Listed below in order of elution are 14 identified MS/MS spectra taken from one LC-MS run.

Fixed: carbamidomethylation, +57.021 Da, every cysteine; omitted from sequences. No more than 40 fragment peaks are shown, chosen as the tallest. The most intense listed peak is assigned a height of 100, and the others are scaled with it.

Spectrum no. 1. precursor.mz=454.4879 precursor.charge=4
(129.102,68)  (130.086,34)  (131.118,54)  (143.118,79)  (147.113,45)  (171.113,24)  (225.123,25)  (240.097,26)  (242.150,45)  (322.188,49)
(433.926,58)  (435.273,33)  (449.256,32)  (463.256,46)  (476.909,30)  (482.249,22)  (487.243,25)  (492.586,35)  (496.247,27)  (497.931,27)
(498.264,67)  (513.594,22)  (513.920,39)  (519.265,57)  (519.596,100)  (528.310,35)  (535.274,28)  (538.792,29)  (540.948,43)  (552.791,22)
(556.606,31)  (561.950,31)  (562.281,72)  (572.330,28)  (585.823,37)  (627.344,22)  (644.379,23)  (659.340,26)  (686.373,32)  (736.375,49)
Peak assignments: y2 +FR 322.188; y3 +I 435.273; y4 +H 572.330; y5 +N 686.373; y8^2 +LQK 528.310; y9^2 +D 585.823; y10^2 +M[Oxidation] 659.340; b2 +LQ 242.150; b4 +QQ 498.264; y7-17^2 463.256; y10-64^2 627.344; b2-17 225.123
Plausible peptides:
#1 LQQQM[Oxidation]DLQKNHIFR: near certain, 99%
Taxon: Homo sapiens

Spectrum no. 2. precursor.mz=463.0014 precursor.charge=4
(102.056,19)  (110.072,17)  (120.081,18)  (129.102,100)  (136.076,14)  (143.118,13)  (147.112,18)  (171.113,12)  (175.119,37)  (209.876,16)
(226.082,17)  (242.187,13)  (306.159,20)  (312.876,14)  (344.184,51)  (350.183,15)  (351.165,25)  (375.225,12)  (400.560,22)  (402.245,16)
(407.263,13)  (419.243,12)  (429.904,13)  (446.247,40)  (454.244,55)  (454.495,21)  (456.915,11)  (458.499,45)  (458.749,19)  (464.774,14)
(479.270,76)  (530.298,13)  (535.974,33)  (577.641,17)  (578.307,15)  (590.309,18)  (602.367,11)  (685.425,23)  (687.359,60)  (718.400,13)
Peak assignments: y1 +R 175.119; y2 +M 306.159; y3 +I 419.243; y5 +GN 590.309; y6 +P 687.359; y6^2 344.184; y8^2 +IK 464.774; y10^3 +RD 400.560; y11^3 +H 446.247; y12^2 +V 718.400; y12^3 479.270; y14^3 +GI 535.974; b2-18 226.082; a1 102.056; prec-18^4 458.499; prec-17^4 458.749; int GI-28 143.118; int GI 171.113; int IK 242.187; immonium H 110.072
Plausible peptides:
#1 ENGIVHRDIKPGNIMR: near certain, 99%

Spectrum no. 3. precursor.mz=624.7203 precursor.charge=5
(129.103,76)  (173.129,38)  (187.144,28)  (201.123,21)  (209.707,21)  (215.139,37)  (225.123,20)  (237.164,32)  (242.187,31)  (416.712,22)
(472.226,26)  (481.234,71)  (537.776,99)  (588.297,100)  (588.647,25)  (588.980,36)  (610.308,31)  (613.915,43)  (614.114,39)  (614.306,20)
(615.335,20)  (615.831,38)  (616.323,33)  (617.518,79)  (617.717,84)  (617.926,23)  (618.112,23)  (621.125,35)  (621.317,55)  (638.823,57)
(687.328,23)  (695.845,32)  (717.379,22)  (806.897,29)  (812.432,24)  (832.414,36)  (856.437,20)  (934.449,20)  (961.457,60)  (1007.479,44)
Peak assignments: y4^2 237.164; y7 +DED 832.414; y7^2 416.712; y8 +E 961.457; y8^2 481.234; y9^2 +I 537.776; y10^2 +T 588.297; y11^2 +T 638.823; y12^2 +N 695.845; y8-18^2 472.226; y12-17^2 687.328; prec-17^5 621.317; int TI-28 187.144; int TI 215.139; int LK 242.187
Plausible peptides:
#1 [Carbamyl]-SLLKKPDGVKESTESSNTTIEDEDVKAR: very likely, 90%
Taxon: Homo sapiens

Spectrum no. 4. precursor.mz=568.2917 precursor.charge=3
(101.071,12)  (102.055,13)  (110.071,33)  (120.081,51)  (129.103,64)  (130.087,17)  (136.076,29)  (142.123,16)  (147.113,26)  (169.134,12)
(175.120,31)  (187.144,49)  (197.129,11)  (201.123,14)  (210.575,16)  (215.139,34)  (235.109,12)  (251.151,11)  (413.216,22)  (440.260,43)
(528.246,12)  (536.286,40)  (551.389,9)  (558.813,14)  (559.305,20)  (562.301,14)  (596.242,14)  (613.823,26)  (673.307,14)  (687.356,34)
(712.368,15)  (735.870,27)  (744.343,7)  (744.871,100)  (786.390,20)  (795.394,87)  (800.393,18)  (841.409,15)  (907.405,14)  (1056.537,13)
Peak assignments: y1 +K 147.113; y3 +HE 413.216; y4 +D 528.246; y6 +AI 712.368; y7 +E 841.409; y9 +SK 1056.537; y11^2 +GL 613.823; y12^2 +F 687.356; y13^2 +D 744.871; y14^2 +T 795.394; b2 +LT 215.139; y1-18 129.103; y1-17 130.087; y13-18^2 735.870; y14-18^2 786.390; b2-18 197.129; a2 187.144; int LS 201.123; immonium E 102.055; immonium H 110.071; immonium F 120.081
Plausible peptides:
#1 LTDFGLSKEAIDHEK: near certain, 99%
Taxon: Homo sapiens

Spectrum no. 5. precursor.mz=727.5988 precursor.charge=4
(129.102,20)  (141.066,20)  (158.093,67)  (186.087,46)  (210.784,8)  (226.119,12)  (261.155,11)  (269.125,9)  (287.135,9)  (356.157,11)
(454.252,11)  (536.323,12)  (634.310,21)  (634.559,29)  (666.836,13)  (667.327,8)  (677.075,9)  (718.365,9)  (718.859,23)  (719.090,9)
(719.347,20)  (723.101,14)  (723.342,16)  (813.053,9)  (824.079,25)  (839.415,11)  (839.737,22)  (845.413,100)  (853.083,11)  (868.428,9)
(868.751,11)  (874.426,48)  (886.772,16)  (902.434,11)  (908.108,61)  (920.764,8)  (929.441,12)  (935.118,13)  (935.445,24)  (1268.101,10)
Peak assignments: y2 +NK 261.155; y4 +FK 536.323; y7^2 +KQD 454.252; y10^2 +YFD 666.836; y19^3 813.053; y20^3 +P 845.413; y21^3 +S 874.426; y22^3 +T 908.108; b2 +NA 186.087; b3 +T 287.135; y1-18 129.102; y5-17 634.310; b3-18 269.125; b4-18 356.157; a2 158.093; prec-18^4 723.101; prec-17^4 723.342; int PQ 226.119
Plausible peptides:
#1 NATSPQVQRPSFM[Oxidation]DYFDKQDFKNK: very likely, 90%
Taxon: Homo sapiens

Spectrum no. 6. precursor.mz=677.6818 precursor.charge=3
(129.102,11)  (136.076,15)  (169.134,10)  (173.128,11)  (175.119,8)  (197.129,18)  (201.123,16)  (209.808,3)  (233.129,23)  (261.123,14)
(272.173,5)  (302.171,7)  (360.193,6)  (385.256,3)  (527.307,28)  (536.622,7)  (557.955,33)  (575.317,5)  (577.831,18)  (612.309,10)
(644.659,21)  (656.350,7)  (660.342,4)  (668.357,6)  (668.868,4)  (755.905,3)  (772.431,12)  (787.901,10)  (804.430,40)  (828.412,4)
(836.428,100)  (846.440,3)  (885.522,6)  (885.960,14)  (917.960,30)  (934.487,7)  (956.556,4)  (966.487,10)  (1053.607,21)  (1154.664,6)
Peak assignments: y1 +R 175.119; y13^2 787.901; y14^2 +P 836.428; y14^3 557.955; y15^2 +Y 917.960; y15^3 612.309; y16^2 +P 966.487; y16^3 644.659; b2 +VP 197.129; b3 +Y 360.193; y13-64^2 755.905; y14-64^2 804.430; y15-64^2 885.960; y16-64^2 934.487; a2 169.134; prec-64^3 656.350; immonium Y 136.076
Plausible peptides:
#1 VPYPGM[Oxidation]VNREVLEQVER: very likely, 90%
Taxon: Homo sapiens

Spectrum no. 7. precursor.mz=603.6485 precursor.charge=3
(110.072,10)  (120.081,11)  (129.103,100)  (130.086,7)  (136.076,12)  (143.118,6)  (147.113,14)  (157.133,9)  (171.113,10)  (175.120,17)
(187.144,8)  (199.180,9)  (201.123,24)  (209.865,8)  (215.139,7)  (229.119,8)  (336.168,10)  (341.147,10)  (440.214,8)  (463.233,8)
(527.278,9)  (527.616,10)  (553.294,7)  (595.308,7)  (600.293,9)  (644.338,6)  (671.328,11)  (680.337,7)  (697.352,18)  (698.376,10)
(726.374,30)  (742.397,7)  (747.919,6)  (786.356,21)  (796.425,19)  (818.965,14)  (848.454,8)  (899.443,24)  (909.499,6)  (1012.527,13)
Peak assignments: y1 +K 147.113; y4 +MNA 463.233; y5 +H 600.293; y6 +A 671.328; y6^2 336.168; y7 +D 786.356; y8 +L 899.443; y9 +L 1012.527; y13^2 726.374; y14^3 +K 527.278; b2 +DL 229.119; b6 697.352; b7 +V 796.425; b8 +L 909.499; y1-18 129.103; y1-17 130.086; a2 201.123; int PEN 341.147; int PENV 440.214; immonium H 110.072; y14^3+i 527.616
Plausible peptides:
#1 DLKPENVLLDAHMNAK as its M+1 isotope: very likely, 90%

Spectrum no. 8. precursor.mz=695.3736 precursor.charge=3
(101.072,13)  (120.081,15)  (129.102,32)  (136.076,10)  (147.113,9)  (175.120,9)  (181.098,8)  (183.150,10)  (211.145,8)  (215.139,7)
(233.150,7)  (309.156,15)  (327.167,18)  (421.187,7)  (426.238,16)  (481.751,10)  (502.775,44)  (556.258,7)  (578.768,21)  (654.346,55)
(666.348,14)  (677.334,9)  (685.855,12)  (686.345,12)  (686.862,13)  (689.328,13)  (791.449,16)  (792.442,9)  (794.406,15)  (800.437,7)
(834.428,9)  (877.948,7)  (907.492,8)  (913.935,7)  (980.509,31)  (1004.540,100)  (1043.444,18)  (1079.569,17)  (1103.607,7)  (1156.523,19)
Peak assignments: y1 +K 147.113; y5 666.348; y6 +Q 794.406; y7 +L 907.492; y8 +P 1004.540; y8^2 502.775; y9 +V 1103.607; b6 654.346; b9 +PTQ 980.509; b10 +V 1079.569; y1-18 129.102; b8-18 834.428; b9-18^2 481.751; int LP-28 183.150; int LP 211.145; int PTQ-18 309.156; int PTQ 327.167; int PTQV 426.238; immonium Q 101.072; immonium Y 136.076
Plausible peptides:
#1 KEDPALPTQVPLQYNELK as its M+1 isotope: very likely, 90%
Taxon: Homo sapiens

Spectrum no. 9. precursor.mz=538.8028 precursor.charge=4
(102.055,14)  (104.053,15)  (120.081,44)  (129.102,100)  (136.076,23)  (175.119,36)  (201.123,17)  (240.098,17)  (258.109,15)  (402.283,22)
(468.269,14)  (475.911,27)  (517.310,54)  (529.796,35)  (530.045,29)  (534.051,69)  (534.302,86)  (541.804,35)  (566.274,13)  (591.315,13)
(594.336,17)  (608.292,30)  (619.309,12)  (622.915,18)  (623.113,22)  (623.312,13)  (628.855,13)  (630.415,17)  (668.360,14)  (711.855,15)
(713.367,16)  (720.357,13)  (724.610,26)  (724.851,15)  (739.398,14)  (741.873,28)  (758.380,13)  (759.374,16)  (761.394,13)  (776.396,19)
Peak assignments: y1 +R 175.119; y3 +KV 402.283; y4 +D 517.310; y8^2 468.269; y9^2 +F 541.804; y15^3 594.336; b2 +EQ 258.109; b2-18 240.098; a1 102.055; prec-18^4 534.051; prec-17^4 534.302; immonium F 120.081
Plausible peptides:
#1 EQIKTLNNKFASFIDKVR as its M+1 isotope: very likely, 90%

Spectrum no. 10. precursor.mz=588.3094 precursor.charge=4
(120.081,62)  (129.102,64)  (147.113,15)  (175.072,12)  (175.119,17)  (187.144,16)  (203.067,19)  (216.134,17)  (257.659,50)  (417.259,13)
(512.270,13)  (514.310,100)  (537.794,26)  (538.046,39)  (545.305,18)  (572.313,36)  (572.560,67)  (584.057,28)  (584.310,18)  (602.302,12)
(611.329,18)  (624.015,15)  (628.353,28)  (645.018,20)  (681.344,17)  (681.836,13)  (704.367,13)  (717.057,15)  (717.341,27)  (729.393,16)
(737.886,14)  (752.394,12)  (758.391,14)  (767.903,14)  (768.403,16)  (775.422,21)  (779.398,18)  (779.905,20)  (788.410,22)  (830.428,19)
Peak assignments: y1 +R 175.119; y3 +NK 417.259; y4 +P 514.310; y4^2 257.659; y5 +N 628.353; y6 +F 775.422; y11^2 704.367; y13^3 +LL 545.305; y16^3 +ALD 645.018; y18^4 +SK 537.794; b2 +SD 203.067; b7 717.341; b8 +L 830.428; b12^2 681.344; b13^2 +L 737.886; b14^2 +T 788.410; y5-17 611.329; y6-17 758.391; y12-17^2 752.394; b6-18 584.310; b14-18^2 779.398; b14-17^2 779.905; a2 175.072; prec-64^4 572.313; prec-17^4 584.057; int SK 216.134; immonium F 120.081; y18^4+i 538.046; prec-64^4+i 572.560
Plausible peptides:
#1 SDSKALDLLDRM[Oxidation]LTFNPNKR: near certain, 99%
Taxon: Homo sapiens

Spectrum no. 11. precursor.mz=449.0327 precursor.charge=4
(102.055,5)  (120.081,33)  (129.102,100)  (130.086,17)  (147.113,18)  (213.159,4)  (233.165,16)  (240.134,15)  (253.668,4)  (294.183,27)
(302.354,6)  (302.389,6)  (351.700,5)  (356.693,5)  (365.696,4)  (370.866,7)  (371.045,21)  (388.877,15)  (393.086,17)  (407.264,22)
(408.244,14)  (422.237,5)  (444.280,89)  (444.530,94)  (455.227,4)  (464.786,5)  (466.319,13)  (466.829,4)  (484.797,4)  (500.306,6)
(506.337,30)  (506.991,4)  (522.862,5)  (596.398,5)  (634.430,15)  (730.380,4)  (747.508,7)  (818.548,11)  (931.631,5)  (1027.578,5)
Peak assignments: y1 +K 147.113; y2 +F 294.183; y3 +L 407.264; y4 +V 506.337; y4^2 253.668; y5 +K 634.430; y6 +L 747.508; y7 +A 818.548; y8 +L 931.631; y8^2 466.319; y9^2 +I 522.862; y10^2 +F 596.398; y1-18 129.102; y1-17 130.086; b2-18 240.134; b4-18 455.227; b6-18 730.380; b6-18^2 365.696; b7-18^2 422.237; b9-18 1027.578; a1 102.055; prec-18^4 444.280; prec-17^4 444.530; int VL 213.159; immonium F 120.081
Plausible peptides:
#1 EKQSKFILALKVLFK as its M+1 isotope: very likely, 90%
Taxon: Homo sapiens

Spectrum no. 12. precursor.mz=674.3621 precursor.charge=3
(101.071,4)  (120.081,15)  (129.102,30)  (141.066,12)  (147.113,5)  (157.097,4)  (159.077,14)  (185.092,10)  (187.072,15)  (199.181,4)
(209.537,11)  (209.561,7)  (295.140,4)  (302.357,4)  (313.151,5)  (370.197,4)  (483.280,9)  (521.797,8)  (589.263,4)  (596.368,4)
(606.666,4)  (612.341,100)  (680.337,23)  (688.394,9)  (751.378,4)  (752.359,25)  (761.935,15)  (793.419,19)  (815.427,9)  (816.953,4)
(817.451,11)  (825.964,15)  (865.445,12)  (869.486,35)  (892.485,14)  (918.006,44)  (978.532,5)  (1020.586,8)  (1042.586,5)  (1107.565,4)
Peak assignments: y1 +K 147.113; y7 680.337; y8 +L 793.419; y9 +V 892.485; y10 +K 1020.586; y13^2 +ELL 688.394; y14^2 +F 761.935; y15^2 +Q 825.964; y16^2 +S 869.486; y17^2 +P 918.006; y17^3 612.341; b2 +AD 187.072; y1-18 129.102; y15-18^2 816.953; y15-17^2 817.451; a2 159.077; int PS-28 157.097; int PS 185.092; int PSQ-18 295.140; int PSQ 313.151; int PSQFE 589.263; immonium Q 101.071; immonium F 120.081
Plausible peptides:
#1 ADPSQFELLKVLGQGSFGK: near certain, 99%
Taxon: Homo sapiens

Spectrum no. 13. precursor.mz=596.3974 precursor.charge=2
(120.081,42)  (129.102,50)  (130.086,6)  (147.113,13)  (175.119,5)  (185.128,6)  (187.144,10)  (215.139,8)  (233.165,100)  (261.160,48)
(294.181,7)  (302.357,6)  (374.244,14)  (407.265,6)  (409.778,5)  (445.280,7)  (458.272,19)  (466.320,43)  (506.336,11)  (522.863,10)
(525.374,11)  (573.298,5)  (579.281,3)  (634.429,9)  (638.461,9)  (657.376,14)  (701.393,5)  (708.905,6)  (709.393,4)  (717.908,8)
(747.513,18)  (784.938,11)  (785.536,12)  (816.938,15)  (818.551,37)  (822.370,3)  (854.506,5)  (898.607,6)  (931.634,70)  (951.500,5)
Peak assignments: y1 +K 147.113; y2 +F 294.181; y3 +L 407.265; y4 +V 506.336; y5 +K 634.429; y6 +L 747.513; y7 +A 818.551; y7^2 409.778; y8 +L 931.634; y8^2 466.320; y9^2 +I 522.863; b2 +FI 261.160; b3 +L 374.244; b4 +A 445.280; b7 +LKV 785.536; b8 +L 898.607; y1-18 129.102; y1-17 130.086; a2 233.165; int LA 185.128; immonium F 120.081
Plausible peptides:
#1 FILALKVLFK: near certain, 99%
Taxon: Homo sapiens

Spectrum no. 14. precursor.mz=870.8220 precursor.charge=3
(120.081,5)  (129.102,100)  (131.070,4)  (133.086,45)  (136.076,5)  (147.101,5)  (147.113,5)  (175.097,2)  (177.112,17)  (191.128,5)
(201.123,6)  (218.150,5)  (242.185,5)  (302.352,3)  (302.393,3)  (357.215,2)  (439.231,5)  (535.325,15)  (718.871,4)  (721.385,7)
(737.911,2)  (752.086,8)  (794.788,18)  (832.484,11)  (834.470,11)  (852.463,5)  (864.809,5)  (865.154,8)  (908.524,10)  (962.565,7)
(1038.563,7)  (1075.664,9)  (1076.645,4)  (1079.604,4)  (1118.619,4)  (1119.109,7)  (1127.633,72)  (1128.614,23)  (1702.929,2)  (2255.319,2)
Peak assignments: y1 +K 147.113; y2 +A 218.150; y5 +FGL 535.325; y7 +AD 721.385; y8 +L 834.470; y9 +K 962.565; y10 +L 1075.664; y14^2 737.911; y16 +LD 1702.929; y21^2 1127.633; y21^3 752.086; y22^3 +K 794.788; b3 +DLK 357.215; b8 908.524; b13^2 718.871; b19^2 1038.563; y1-18 129.102; y21-17^2 1119.109; b10-18 1118.619; a2 201.123; prec-18^3 864.809; prec-17^3 865.154; int LK 242.185; int PNNL 439.231; immonium F 120.081
Plausible peptides:
#1 DLKPNNLLLDENGVLKLADFGLAK: very likely, 90%
Taxon: Homo sapiens

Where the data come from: Biological source: Homo sapiens. Sample conditions: material: cultured breast cancer cells; fraction: 01. The proteins underwent trypsin digestion. Fragmentation by HCD.